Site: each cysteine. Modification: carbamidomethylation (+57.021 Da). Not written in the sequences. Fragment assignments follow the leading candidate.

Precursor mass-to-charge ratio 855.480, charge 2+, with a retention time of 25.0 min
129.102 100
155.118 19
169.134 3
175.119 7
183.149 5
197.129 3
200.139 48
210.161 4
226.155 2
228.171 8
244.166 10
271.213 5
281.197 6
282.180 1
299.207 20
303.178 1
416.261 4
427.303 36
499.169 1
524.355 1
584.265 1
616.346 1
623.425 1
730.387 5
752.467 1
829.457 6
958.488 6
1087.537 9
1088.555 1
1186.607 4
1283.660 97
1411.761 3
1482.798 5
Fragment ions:
169.134 internal PV-CO
175.119 y1
197.129 internal PV
200.139 internal AK
210.161 b2-H2O
226.155 internal KP
228.171 b2
271.213 a3
281.197 b3-H2O
282.180 b3-NH3
299.207 b3
303.178 y2
416.261 y3
427.303 b4
524.355 b5
616.346 y5
623.425 b6
730.387 y6
752.467 b7
829.457 y7
958.488 y8
1087.537 y9
1186.607 y10
1283.660 y11
1411.761 y12
1482.798 y13
Proposed peptide: KVAKPVEEVNAEIQR
Match probability: 0.99
Mods: none
Molecular formula: C74H128N22O24
Share of listed intensity explained: 68%
Backbone bonds with an ion: 12 of 14
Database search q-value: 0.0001
Protein match: Peptide deformylase (def, P0A6K5)
Precursor neutral mass: 1708.945 Da
Order not shown by the fragments: K1-V2, A11-E12

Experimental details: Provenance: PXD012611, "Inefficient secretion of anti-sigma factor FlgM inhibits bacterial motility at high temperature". This one is from Escherichia coli. enzyme=trypsin. The data come from Q Exactive.